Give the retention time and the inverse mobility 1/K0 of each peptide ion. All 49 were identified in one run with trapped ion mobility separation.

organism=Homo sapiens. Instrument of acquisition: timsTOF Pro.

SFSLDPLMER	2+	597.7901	70.2	0.923
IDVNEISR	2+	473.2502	36.1	0.817
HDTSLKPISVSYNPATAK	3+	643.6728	41.5	0.930
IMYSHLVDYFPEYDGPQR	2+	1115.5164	72.4	1.256
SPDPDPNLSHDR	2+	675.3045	23.5	0.951
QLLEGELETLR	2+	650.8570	63.1	0.950
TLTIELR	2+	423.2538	48.1	0.813
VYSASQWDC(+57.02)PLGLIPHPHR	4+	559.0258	69.1	0.835
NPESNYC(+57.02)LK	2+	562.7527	26.4	0.888
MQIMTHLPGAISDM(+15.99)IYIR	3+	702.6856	75.9	0.898
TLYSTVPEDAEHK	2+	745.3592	32.7	1.014
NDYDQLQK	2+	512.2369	23.8	0.837
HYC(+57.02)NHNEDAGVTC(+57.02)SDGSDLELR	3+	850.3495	35.5	0.981
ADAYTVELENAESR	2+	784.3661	48.0	1.031
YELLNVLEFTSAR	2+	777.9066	91.0	1.043
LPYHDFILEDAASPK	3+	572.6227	61.8	0.813
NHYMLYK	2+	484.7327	25.0	0.829
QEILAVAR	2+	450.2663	45.3	0.835
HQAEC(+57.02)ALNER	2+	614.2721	13.8	0.916
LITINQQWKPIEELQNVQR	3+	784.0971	73.3	0.967
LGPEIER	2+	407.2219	30.8	0.763
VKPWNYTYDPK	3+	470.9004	39.4	0.799
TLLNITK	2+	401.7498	33.2	0.770
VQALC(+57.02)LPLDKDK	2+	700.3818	48.6	1.026
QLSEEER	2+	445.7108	6.5	0.807
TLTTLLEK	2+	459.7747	46.8	0.819
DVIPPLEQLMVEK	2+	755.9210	89.2	1.042
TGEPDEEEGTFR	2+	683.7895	30.6	0.922
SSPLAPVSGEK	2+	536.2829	30.8	0.850
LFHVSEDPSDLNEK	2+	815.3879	45.0	1.015
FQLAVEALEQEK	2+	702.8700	66.0	1.010
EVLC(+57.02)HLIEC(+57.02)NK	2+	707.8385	41.5	0.985
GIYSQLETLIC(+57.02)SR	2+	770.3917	83.5	1.041
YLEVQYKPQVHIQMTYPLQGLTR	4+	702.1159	74.6	0.842
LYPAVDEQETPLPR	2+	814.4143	55.3	1.058
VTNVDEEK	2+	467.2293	6.0	0.807
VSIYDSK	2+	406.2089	24.7	0.758
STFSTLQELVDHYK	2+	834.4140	76.2	1.126
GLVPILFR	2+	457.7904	77.3	0.818
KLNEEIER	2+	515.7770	18.0	0.860
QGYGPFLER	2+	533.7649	47.1	0.871
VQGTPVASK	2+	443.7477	14.7	0.780
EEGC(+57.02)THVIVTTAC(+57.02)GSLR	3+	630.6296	42.0	0.912
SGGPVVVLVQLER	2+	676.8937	71.9	0.972
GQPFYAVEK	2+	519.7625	37.4	0.847
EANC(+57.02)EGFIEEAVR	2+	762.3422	54.5	1.010
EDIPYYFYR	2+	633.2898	64.1	0.945
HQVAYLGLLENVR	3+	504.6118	64.8	0.835
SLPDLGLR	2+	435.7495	53.9	0.796